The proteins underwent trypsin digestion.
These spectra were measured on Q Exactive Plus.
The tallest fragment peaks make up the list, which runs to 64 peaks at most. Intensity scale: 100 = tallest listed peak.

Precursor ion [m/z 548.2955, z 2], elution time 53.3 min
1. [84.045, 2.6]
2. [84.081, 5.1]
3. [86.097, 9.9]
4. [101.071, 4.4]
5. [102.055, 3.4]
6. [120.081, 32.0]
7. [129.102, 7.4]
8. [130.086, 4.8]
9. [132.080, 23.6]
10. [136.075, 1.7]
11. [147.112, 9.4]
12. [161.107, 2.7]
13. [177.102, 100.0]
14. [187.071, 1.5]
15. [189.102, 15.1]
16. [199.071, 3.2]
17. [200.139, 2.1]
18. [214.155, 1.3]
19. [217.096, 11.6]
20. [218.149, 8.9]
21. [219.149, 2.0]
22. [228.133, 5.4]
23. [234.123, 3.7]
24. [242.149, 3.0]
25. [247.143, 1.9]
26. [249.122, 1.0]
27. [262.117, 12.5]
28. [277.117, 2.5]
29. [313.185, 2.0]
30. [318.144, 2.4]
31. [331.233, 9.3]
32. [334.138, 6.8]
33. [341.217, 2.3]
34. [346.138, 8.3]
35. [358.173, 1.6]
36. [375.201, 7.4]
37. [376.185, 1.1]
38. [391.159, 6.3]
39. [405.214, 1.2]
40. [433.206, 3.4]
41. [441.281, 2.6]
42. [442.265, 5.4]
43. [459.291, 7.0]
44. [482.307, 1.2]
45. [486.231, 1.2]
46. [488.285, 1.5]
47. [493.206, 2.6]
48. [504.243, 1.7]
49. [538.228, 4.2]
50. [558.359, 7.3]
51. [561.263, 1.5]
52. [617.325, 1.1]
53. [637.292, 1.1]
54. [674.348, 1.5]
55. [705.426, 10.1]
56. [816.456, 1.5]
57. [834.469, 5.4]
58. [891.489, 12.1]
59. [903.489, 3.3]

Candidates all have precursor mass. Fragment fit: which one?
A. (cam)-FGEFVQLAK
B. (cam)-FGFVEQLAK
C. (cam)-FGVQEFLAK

A. The b and y ion matches total 12 for A, 8 for B and 6 for C.

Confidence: 90%
Identified fragments: 147.11 is y1 | 218.15 is y2 | 331.23 is y3 | 459.29 is y4 | 558.36 is y5 | 705.43 is y6 | 834.47 is y7 | 891.49 is y8 | 262.12 is b2 | 391.16 is b3 | 538.23 is b4 | 637.29 is b5 | 129.10 is y1-H2O | 130.09 is y1-NH3 | 200.14 is y2-H2O | 441.28 is y4-H2O | 442.27 is y4-NH3 | 816.46 is y7-H2O | 177.10 is a1 | 234.12 is a2 | 187.07 is int. GE | 214.16 is int. QL-CO | 219.15 is int. FV-CO | 228.13 is int. VQ | 242.15 is int. QL | 247.14 is int. FV | 249.12 is int. EF-CO | 277.12 is int. EF | 313.19 is int. QLA | 334.14 is int. GEF | 341.22 is int. VQL | 358.17 is int. EFV-H2O | 375.20 is int. FVQ | 376.19 is int. EFV | 433.21 is int. GEFV | 488.29 is int. FVQL | 504.24 is int. EFVQ | 84.05 is immonium E-H2O | 84.08 is immonium K-NH3 | 86.10 is immonium L/I | 101.07 is immonium Q | 102.06 is immonium E | 120.08 is immonium F